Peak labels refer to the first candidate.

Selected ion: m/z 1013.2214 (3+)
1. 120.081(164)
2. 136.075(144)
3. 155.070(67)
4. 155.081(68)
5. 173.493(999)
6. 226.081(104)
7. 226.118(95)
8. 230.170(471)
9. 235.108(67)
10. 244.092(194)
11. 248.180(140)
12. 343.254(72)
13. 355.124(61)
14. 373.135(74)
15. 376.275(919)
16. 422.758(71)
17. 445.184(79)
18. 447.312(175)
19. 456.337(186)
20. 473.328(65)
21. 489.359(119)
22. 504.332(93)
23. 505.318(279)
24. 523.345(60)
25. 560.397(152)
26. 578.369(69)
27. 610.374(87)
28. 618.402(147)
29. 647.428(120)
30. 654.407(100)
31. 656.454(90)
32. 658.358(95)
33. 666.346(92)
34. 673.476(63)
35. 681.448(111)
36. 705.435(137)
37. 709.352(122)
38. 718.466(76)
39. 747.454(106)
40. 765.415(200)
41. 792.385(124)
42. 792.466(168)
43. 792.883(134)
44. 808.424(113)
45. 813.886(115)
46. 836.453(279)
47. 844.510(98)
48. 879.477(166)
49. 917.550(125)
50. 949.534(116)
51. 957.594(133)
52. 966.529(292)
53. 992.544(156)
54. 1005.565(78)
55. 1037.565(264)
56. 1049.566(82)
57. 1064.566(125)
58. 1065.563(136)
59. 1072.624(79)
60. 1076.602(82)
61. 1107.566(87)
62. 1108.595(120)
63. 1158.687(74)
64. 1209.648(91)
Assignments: 136.075 is immonium Y, 230.170 is cleaved tag, 343.254 is b_1, 376.275 is y_1, 456.337 is b_2, 578.369 is y_3, 681.448 is b_4, 836.453 is y_5, 844.510 is b_5, 957.594 is b_6, 992.544 is y_7, 1049.566 is y_8, 1072.624 is b_7
What it could be:
* (+229.16)-LLPQYLDQDLYAVINGGVEETTK(+229.16) 99%
Calculated monoisotopic mass: 3036.6425 Da | Explained intensity: 29% | Cleavages seen: 11 of 22 | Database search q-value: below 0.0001 | Observed mass: 3036.642 Da | Residues whose order the peaks leave open: P3-Q4, Q8-N15, G17-V18

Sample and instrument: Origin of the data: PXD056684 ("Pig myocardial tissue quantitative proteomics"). The origin of the sample is Sus scrofa domesticus. The proteins underwent trypsin digestion. Spectra were recorded on Orbitrap Fusion using HCD fragmentation.